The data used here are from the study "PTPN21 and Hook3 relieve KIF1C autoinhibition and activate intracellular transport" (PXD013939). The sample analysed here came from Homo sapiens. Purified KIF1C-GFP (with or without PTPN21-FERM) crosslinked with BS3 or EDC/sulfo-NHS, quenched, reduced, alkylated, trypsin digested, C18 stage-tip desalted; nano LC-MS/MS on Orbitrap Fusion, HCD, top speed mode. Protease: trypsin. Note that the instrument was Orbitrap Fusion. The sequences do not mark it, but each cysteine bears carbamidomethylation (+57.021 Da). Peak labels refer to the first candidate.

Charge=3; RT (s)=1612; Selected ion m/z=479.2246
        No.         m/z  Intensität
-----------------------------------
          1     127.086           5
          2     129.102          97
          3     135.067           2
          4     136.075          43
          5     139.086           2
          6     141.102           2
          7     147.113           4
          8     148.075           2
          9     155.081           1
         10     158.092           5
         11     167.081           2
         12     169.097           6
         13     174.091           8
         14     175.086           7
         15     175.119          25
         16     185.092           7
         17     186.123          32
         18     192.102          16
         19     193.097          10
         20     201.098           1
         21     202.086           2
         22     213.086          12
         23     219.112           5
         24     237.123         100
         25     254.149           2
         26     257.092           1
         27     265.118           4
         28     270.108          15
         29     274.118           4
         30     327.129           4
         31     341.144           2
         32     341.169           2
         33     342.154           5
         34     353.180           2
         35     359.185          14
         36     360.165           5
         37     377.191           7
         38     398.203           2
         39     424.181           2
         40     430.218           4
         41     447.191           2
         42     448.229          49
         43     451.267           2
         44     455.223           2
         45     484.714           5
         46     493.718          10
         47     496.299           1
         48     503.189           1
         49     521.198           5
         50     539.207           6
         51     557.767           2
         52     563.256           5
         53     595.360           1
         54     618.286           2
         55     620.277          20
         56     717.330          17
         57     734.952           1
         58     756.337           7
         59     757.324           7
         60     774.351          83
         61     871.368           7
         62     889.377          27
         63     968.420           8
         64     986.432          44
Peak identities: 127.086 = int GP-CO, 136.075 = imm. Y, 155.081 = int GP, 158.092 = y1-NH3, 175.119 = y1, 185.092 = int PD-CO, 186.123 = int GK, 213.086 = int PD, 237.123 = a2, 265.118 = b2, 270.108 = int PDG, 274.118 = int AW[+15.9949], 327.129 = int DGPG, 341.144 = int PGDA, 359.185 = y2-H2O, 377.191 = y2, 398.203 = int GKPD, 424.181 = int PDGPG, 430.218 = y3-H2O, 448.229 = y3, 484.714 = y9-H2O²⁺, 493.718 = y9²⁺, 539.207 = int PDGPGD, 557.767 = y10²⁺, 563.256 = y4, 620.277 = y5, 717.330 = y6, 756.337 = y7-H2O, 757.324 = y7-NH3, 774.351 = y7, 871.368 = y8-H2O, 889.377 = y8, 968.420 = y9-H2O, 986.432 = y9
Plausible peptides: {"TYGKPDGPGDAW[+15.9949]R": 0.90}
Formula: C63H90N18O21 | Monoisotopic mass: 1434.6528 Da | Matched intensity: 75% | Bonds covered: 11 of 12 | Source protein: Kinesin-like protein KIF1C (KIF1C, O43896) | Residues: 785-797 | Species: Homo sapiens